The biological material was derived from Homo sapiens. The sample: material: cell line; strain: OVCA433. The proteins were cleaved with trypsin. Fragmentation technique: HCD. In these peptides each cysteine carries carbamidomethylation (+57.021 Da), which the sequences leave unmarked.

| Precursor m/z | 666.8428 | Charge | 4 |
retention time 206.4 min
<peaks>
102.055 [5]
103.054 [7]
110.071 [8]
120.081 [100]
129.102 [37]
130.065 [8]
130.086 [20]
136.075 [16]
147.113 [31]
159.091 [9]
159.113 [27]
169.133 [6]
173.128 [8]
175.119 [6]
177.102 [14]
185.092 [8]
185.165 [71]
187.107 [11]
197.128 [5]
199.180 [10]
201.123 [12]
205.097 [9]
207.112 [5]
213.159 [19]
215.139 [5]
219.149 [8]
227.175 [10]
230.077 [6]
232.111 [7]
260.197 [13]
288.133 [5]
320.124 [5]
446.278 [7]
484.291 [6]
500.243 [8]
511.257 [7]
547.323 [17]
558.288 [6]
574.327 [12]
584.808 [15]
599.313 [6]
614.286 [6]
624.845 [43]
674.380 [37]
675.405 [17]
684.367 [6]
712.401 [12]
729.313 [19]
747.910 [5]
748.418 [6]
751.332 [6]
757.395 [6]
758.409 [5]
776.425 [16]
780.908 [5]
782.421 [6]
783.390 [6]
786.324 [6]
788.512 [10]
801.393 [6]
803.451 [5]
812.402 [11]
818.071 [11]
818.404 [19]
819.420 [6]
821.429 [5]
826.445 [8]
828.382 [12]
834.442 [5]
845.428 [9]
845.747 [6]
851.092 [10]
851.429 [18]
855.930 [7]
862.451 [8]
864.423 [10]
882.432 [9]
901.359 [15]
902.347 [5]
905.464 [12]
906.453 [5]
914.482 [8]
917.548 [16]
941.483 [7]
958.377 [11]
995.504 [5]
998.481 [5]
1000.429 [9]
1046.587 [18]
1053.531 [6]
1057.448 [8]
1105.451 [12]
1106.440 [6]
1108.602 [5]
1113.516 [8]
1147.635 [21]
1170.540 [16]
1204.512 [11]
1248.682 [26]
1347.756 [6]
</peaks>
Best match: IVDRIDNDGDGFVTTEELKTWIK [0.99]
Modified residues: none | Molecular formula: C118H186N30O40 | Error: -0.8 ppm | Bonds covered: 19 of 22 | Observed mass: 2663.342 Da
Ions assigned: y(1) = 147.113, y(2) = 260.197, y(3) = 446.278, y(4) = 547.323, y(6) = 788.512, y(7) = 917.548, y(8) = 1046.587, y(9) = 1147.635, y(9)(2+) = 574.327, y(10) = 1248.682, y(10)(2+) = 624.845, y(11) = 1347.756, y(11)(2+) = 674.380, y(12)(2+) = 747.910, y(13)(2+) = 776.425, y(15)(2+) = 862.451, y(21)(3+) = 818.071, y(22)(3+) = 851.092, b(2) = 213.159, b(4) = 484.291, b(6) = 712.401, b(7) = 826.445, b(8) = 941.483, b(9) = 998.481, b(10) = 1113.516, b(11) = 1170.540, y(1)-H2O = 129.102, y(1)-NH3 = 130.086, a(2) = 185.165, internal-VT-CO = 173.128, internal-GF-CO = 177.102, internal-VT = 201.123, internal-GF = 205.097, internal-DN = 230.077, internal-TW = 288.133, internal-DGF = 320.124, internal-DRID = 500.243, immonium E = 102.055, immonium F = 120.081, immonium W = 159.091, y(12)(2+)+i = 748.418, y(21)(3+)+i = 818.404, y(22)(3+)+i = 851.429